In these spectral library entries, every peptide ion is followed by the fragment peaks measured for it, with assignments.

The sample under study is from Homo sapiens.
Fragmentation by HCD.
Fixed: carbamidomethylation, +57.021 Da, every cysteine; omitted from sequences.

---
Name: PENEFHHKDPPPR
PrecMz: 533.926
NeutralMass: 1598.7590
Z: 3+
peak_list:
- [110.0714, 7, "imm. H"]
- [129.1022, 3]
- [143.1177, 2]
- [175.1187, 2, "y(1)"]
- [187.1433, 1]
- [199.1075, 11, "a(2)"]
- [226.1182, 1]
- [227.1023, 7, "b(2)"]
- [233.6415, 2, "y(4)++"]
- [239.0936, 1]
- [266.1610, 2, "int HK"]
- [272.1713, 2, "y(2)"]
- [275.1245, 1, "int HH"]
- [310.1742, 1]
- [341.1449, 2, "b(3)"]
- [352.1974, 2, "y(3)-NH3"]
- [363.1768, 2]
- [369.2237, 3, "y(3)"]
- [381.1871, 3, "int HKD"]
- [406.2437, 1]
- [423.7323, 3, "y(7)++"]
- [448.2680, 1, "y(4)-H2O"]
- [449.2519, 2, "y(4)-NH3"]
- [454.7040, 1]
- [466.2765, 100, "y(4)"]
- [470.1866, 2, "b(4)"]
- [500.2349, 2]
- [510.2372, 3, "b(8)++"]
- [518.2451, 2, "int HHKD"]
- [528.2252, 2]
- [558.7468, 4, "b(9)-H2O++"]
- [567.7507, 8, "b(9)++"]
- [589.2602, 1]
- [637.2873, 1]
- [639.2501, 1]
- [647.3022, 1]
- [665.2951, 3]
- [687.3400, 2, "y(11)++"]
- [709.4037, 1, "y(6)"]
- [726.3159, 2, "a(6)"]
- [751.8585, 2, "y(12)++"]
- [754.3145, 4, "b(6)"]
- [776.3500, 1]
- [793.3716, 2]
- [794.3504, 2]
- [827.4431, 1]
- [890.3917, 4]
- [891.3776, 3, "b(7)"]
- [895.4089, 1]
- [908.3988, 8]
- [922.4071, 1]
- [1019.4343, 4]
- [1037.4437, 7]
- [1048.4058, 1]
Confidence in the match: 0.99

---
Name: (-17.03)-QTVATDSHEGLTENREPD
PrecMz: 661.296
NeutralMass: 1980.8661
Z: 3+
peak_list:
- [118.4766, 3]
- [118.6768, 3]
- [128.0820, 3]
- [129.1030, 3]
- [132.2328, 3]
- [137.5056, 3]
- [143.1179, 5]
- [159.4912, 4]
- [171.1489, 8]
- [173.0924, 7, "int AT"]
- [199.1458, 4]
- [201.5298, 3]
- [213.0870, 7, "b(2)"]
- [227.8237, 4]
- [231.0978, 100, "y(2)"]
- [266.1493, 33]
- [288.2014, 7]
- [294.1449, 82, "b(3)-H2O"]
- [294.9511, 7]
- [312.1559, 50, "b(3)"]
- [355.1973, 21, "a(4)"]
- [383.1945, 44, "b(4)"]
- [466.2267, 25, "b(5)-H2O"]
- [484.2397, 23, "b(5)"]
- [516.2413, 17, "y(4)"]
- [549.4561, 5]
- [630.2850, 86, "y(5)"]
- [722.3014, 7]
- [736.3413, 7]
- [741.3185, 23, "y(6)-H2O"]
- [750.8234, 6]
- [759.3297, 46, "y(6)"]
- [800.3475, 26, "y(14)++"]
- [835.8620, 9, "y(15)++"]
- [836.3691, 17, "y(15)++ 13C"]
- [836.8860, 6]
- [860.3726, 42, "y(7)"]
- [876.3943, 9, "b(16)++"]
- [877.4036, 10]
- [1009.4257, 27, "b(10)"]
- [1030.4738, 18, "y(9)"]
- [1122.5052, 19, "b(11)"]
- [1123.5092, 20, "b(11) 13C"]
Confidence in the match: 0.99